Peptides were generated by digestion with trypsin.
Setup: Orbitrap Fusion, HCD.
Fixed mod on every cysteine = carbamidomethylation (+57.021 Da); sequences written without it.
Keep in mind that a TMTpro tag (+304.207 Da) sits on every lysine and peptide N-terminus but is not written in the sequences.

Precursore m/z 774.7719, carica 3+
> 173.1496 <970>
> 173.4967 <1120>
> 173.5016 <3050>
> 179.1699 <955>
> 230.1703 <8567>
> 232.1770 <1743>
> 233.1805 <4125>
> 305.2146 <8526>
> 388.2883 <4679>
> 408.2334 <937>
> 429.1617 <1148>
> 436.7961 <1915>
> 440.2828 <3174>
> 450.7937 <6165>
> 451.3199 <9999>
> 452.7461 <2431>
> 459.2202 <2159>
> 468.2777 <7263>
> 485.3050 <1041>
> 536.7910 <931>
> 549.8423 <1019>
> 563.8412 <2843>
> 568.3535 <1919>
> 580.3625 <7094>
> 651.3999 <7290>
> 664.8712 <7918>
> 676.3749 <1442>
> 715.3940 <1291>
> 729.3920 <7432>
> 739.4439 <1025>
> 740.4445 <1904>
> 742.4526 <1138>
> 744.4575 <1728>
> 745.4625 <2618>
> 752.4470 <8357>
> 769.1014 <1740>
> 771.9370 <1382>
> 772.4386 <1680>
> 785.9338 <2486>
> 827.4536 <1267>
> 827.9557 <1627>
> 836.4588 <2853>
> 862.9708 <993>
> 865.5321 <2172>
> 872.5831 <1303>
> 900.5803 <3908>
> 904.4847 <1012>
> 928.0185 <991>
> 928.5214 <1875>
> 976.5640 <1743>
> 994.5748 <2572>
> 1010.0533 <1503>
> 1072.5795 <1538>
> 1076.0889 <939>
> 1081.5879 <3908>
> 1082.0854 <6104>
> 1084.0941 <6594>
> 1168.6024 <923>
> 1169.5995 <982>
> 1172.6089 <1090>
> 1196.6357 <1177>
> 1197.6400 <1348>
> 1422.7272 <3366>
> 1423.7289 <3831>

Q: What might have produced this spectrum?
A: {"YKPESDELTAEK": "99%"}

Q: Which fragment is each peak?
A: 451.3199 y1+, 305.2146 tag ion, 752.4470 y4+, 664.8712 b6++, 729.3920 b7++, 651.3999 y3+, 468.2777 b1+, 580.3625 y2+, 450.7937 b2++, 900.5803 b2+, 1423.7289 y10+ isotope, 1422.7272 y10+, 440.2828 a1+, 836.4588 b9++, 563.8412 b4++, 994.5748 y6+, 785.9338 b8++, 865.5321 y5+, 928.5214 y11++ isotope, 976.5640 y6-H2O+, 769.1014 p-NH3+++, 827.9557 b9-H2O++ isotope, 1197.6400 y8+ isotope, 872.5831 a2+, 827.4536 b9-H2O++, 1196.6357 y8+, 429.1617 internal PESD, 862.9708 b10-H2O++, 928.0185 y11++

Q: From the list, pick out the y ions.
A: y1, y2, y3, y4, y5, y6, y8, y10 and y11.

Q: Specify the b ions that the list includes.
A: b1, b2, b4, b6, b7, b8 and b9.

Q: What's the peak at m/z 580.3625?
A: The signal at m/z 580.3625 corresponds to y2+, namely the last 2 residues (EK), charge 1+.

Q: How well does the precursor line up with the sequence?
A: The theoretical value, m/z 774.7718, yields a relative error of +0.1 ppm.